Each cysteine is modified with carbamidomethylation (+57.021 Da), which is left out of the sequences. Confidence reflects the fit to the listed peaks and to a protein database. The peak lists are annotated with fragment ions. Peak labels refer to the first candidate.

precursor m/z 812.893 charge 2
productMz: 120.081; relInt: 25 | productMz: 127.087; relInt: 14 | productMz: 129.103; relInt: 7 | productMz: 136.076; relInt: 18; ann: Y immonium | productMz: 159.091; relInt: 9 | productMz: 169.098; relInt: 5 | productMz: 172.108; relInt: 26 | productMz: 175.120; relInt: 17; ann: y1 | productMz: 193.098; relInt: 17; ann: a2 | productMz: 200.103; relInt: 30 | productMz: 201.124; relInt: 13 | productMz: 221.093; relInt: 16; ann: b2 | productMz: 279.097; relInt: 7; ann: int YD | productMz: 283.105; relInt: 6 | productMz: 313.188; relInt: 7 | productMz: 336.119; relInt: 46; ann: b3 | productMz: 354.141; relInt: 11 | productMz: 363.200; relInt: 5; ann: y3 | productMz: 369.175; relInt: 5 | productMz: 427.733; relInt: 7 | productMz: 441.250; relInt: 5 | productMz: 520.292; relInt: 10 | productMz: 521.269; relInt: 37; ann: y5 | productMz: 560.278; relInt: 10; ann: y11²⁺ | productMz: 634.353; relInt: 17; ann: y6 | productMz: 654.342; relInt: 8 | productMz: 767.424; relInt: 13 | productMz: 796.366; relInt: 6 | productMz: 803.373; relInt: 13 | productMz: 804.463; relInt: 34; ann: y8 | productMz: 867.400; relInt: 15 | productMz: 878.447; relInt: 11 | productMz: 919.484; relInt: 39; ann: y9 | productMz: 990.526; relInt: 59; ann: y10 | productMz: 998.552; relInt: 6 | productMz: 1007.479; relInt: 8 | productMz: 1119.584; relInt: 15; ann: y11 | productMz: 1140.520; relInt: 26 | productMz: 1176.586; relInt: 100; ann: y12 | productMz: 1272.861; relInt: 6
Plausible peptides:
1. GYDIGEADGLIGTSTR - 99%
PTMs: none | Observed mass: 1623.771 Da | Residues whose order the peaks leave open: G1-Y2, G9-L10, G12-T13, S14-T15

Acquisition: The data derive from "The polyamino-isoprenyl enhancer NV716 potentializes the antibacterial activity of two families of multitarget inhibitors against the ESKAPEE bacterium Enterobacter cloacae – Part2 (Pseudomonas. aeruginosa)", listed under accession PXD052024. The sample material stems from Pseudomonas aeruginosa BWHPSA046. Conditions of this sample: strain: PAO1; material: total cell lysate; extract: streptavidin enrichment of desthiobiotin-clicked proteins. The digesting enzyme was trypsin. Spectra from Q Exactive Plus. Processing: isotope clusters collapsed and converted to charge 1; other peaks left as measured.